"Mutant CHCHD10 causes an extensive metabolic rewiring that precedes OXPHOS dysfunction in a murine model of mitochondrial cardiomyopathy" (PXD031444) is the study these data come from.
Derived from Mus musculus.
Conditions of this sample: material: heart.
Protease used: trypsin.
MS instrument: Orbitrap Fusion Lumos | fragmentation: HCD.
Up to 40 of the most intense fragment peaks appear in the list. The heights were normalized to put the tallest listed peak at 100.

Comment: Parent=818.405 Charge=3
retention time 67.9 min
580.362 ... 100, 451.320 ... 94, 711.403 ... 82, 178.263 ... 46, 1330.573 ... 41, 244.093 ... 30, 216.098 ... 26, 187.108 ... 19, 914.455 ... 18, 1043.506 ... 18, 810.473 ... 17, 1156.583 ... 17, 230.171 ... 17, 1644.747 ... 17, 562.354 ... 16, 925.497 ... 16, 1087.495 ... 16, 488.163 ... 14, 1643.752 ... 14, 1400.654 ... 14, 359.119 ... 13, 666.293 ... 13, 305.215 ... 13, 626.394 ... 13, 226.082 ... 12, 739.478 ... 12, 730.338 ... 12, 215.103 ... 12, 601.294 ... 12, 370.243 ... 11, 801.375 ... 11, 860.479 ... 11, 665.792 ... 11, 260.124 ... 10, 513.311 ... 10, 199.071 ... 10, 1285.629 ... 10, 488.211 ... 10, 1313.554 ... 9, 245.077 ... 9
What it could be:
#1 NEDELELRESDVVDVMEK[TMTpro]	very high
Modifications: a TMTpro tag on K18
Elemental formula: C96[13C]7H170N24[15N]2O40S
Monoisotopic mass: 2452.1964 Da
Share of listed intensity explained: 69%
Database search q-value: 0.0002
Protein's organism: Mus musculus
Measured neutral mass: 2452.193 Da
Order not fixed by the main ion series: N1-E2, L5-D11
Peaks accounted for: 451.320 -> y1 | 580.362 -> y2 | 711.403 -> y3 | 810.473 -> y4 | 925.497 -> y5 | 244.093 -> b2 | 359.119 -> b3 | 488.163 -> b4 | 1330.573 -> b11 | 665.792 -> b11^2 | 1643.752 -> b14 | 562.354 -> y2-H2O | 226.082 -> b2-H2O | 1313.554 -> b11-NH3 | 216.098 -> a2 | 187.108 -> internal DV-CO | 215.103 -> internal DV | 245.077 -> internal ED | 488.211 -> internal RESD | 305.215 -> intact tag | 666.293 -> b11^2 isotope | 1644.747 -> b14 isotope